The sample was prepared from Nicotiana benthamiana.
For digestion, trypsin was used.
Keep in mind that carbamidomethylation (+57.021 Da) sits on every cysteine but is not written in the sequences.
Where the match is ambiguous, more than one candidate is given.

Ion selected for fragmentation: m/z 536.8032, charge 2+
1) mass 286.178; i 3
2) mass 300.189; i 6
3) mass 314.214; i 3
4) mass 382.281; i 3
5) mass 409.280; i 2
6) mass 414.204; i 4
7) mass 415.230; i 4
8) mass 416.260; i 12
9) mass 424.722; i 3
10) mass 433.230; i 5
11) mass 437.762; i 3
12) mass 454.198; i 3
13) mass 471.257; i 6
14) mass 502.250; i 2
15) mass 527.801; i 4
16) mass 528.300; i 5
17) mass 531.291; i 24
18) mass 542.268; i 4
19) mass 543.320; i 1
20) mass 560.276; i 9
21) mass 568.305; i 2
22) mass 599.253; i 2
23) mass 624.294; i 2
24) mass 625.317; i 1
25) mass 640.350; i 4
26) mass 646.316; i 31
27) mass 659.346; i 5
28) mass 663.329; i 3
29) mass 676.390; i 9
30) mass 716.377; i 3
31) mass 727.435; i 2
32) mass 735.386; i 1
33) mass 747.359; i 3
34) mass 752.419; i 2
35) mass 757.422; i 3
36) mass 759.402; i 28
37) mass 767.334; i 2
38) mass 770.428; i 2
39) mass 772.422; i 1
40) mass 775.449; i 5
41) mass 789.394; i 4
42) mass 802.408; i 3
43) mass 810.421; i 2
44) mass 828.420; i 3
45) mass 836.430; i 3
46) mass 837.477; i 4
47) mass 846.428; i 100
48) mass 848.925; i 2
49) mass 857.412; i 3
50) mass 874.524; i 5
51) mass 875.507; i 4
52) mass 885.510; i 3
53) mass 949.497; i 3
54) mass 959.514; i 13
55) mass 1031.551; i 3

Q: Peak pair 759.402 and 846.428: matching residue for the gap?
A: Gap of 87.026 observed, consistent with residue mass 87.032 for serine (S).

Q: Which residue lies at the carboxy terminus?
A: R, arginine.

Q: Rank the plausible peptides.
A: ILSIDDLGAR
Est. probability: 99%
Other candidates: none

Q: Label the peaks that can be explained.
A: {"b4-18": 409.280, "y4": 416.260, "y9-18^2+": 471.257, "prec-18^2+": 527.801, "prec-18^2+ M+1": 528.300, "y5": 531.291, "y6": 646.316, "b7-18": 752.419, "y7": 759.402, "b7": 770.428, "y8-18": 828.420, "y8": 846.428, "y9": 959.514}

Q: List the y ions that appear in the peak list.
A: y4, y5, y6, y7, y8 and y9.